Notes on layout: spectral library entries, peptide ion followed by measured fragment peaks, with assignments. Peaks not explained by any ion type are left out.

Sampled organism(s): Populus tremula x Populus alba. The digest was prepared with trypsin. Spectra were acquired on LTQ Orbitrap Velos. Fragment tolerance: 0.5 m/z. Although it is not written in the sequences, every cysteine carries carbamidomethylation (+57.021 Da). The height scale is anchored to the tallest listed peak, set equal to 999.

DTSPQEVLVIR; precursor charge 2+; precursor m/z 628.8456
217.03	19	b2
286.07	28	b3-H2O
288.24	64	y2
387.32	113	y3
477.47	999	y8++
500.38	202	y4
501.49	75	y4 isotope
512.00	423	y9-H2O++
520.74	395	y9++
599.33	144	y5
658.42	26	b6
711.58	44	y6-NH3
728.60	108	y6
729.52	32	y6 isotope
739.40	56	b7-H2O
757.49	84	b7
852.56	35	b8-H2O
856.61	64	y7
870.57	63	b8
871.57	24	b8 isotope
951.65	28	b9-H2O
953.63	159	y8
954.71	70	y8 isotope
969.62	52	b9
970.65	21	b9 isotope
1040.81	64	y9
1041.74	31	y9 isotope
1064.71	21	b10-H2O
1082.68	38	b10
P(correct): 99%

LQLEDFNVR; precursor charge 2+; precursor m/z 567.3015
174.99	20	y1
225.11	51	b2-NH3
242.08	321	b2
274.09	65	y2
355.11	143	b3
371.31	37	y3-NH3
388.24	50	y3
535.36	206	y4
599.36	31	b5
650.43	187	y5
651.45	59	y5 isotope
779.39	344	y6
780.43	145	y6 isotope
860.60	42	b7
874.56	24	y7-H2O
892.52	999	y7
893.52	429	y7 isotope
1003.57	55	y8-NH3
1004.62	16	y8-NH3 isotope
P(correct): 99%

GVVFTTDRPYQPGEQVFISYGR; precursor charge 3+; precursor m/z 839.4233
465.20	59	y4-NH3
482.31	115	y4
595.36	68	y5
617.94	86	y11-H2O++
624.13	111	b11-H2O++
627.03	568	y11++
632.96	265	b11++
681.77	89	b12++
742.53	351	y6
774.66	356	b14++
821.08	999	y14++
829.82	358	b15-H2O++
888.21	452	b16++
956.69	128	y16++ or b9-NH3
961.86	250	b17++
1007.47	233	y17++
1018.33	266	b18++
1057.76	375	y18++
1061.83	137	b19++
1134.24	62	b20-H2O++
1180.82	70	y20++
1252.80	184	y11
1253.69	79	y11 isotope
1264.90	284	b11
1265.77	80	b11 isotope
P(correct): 99%